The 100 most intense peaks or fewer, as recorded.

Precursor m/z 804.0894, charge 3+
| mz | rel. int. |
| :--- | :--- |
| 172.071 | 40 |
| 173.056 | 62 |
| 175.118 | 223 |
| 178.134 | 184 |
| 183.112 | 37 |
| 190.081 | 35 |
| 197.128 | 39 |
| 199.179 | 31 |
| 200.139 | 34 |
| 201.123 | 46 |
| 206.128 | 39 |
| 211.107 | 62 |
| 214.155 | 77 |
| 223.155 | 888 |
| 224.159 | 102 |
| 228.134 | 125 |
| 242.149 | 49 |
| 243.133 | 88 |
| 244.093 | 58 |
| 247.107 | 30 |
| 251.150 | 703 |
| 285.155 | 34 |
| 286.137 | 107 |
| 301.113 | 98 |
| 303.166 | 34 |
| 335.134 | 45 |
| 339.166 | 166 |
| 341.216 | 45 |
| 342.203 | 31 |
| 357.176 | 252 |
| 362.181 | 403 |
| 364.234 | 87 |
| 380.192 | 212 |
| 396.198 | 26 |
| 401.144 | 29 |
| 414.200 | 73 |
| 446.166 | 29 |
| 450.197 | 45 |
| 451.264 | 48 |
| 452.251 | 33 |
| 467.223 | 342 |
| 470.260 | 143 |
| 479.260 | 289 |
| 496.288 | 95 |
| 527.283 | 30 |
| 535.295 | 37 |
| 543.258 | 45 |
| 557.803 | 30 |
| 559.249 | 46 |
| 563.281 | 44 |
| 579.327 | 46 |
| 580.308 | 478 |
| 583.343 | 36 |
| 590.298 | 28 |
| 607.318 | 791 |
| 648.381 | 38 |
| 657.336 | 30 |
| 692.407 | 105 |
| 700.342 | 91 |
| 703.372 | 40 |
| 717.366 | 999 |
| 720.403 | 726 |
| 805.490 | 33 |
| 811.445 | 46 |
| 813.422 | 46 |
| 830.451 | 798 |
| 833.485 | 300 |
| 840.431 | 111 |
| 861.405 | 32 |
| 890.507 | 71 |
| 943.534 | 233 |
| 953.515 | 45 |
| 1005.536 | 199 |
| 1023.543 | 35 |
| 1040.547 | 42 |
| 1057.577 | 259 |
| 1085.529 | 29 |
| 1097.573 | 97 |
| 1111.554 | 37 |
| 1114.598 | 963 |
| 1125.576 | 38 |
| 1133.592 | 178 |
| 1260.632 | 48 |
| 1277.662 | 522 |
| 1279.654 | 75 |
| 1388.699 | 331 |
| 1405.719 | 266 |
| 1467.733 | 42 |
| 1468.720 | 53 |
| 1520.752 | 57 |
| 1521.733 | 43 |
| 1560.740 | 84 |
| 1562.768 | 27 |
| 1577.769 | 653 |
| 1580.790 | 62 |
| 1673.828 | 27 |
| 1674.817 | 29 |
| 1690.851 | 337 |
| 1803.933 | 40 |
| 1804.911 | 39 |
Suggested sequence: HIEVQILGDQYGNILHLYER (99%)
PTMs: none
Chemical formula: C109H168N30O32
Monoisotopic mass: 2409.2441 Da
Bonds covered: 17 of 19
From protein: Pyruvate carboxylase, mitochondrial (PC, P11498)
Neutral mass: 2409.246 Da
Explained peaks: [(172.071, "internal-GN"), (173.056, "internal-GD"), (175.118, "y1"), (200.139, "internal-VQ-CO"), (214.155, "internal-QI-CO"), (223.155, "a2"), (224.159, "a2 13C"), (228.134, "internal-VQ"), (242.149, "internal-QI"), (243.133, "internal-IE"), (244.093, "internal-DQ"), (251.150, "b2"), (285.155, "internal-GNI"), (286.137, "internal-LGD"), (301.113, "internal-GDQ"), (335.134, "internal-YGN"), (339.166, "internal-EVQ-H2O"), (341.216, "internal-VQI"), (342.203, "internal-IEV"), (357.176, "internal-EVQ"), (362.181, "b3-H2O"), (364.234, "internal-ILH"), (380.192, "b3"), (414.200, "internal-LGDQ"), (450.197, "y3-NH3"), (451.264, "a4"), (467.223, "y3"), (470.260, "internal-IEVQ"), (479.260, "b4"), (543.258, "internal-HLYE"), (557.803, "y9^2"), (563.281, "y4-NH3"), (579.327, "a5"), (580.308, "y4"), (607.318, "b5"), (692.407, "a6"), (700.342, "y5-NH3"), (717.366, "y5"), (720.403, "b6"), (805.490, "a7"), (813.422, "y6-NH3"), (830.451, "y6"), (833.485, "b7"), (890.507, "b8"), (943.534, "y7"), (1005.536, "b9"), (1040.547, "y8-NH3"), (1057.577, "y8"), (1097.573, "y9-NH3"), (1114.598, "y9"), (1133.592, "b10"), (1260.632, "y10-NH3"), (1277.662, "y10"), (1388.699, "y11-NH3"), (1405.719, "y11"), (1520.752, "y12"), (1560.740, "y13-NH3"), (1577.769, "y13"), (1580.790, "b14"), (1673.828, "y14-NH3"), (1674.817, "y14-NH3 13C"), (1690.851, "y14"), (1803.933, "y15")]

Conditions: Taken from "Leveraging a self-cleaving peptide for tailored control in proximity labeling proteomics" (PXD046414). In terms of species, the sample is from Homo sapiens. Conditions of this sample: material: cells; extract: streptavidin pull-down of biotinylated proteins. Digestion enzyme: trypsin. These spectra were measured on Q Exactive HF. The software merged each recognised isotope cluster into one peak at charge 1.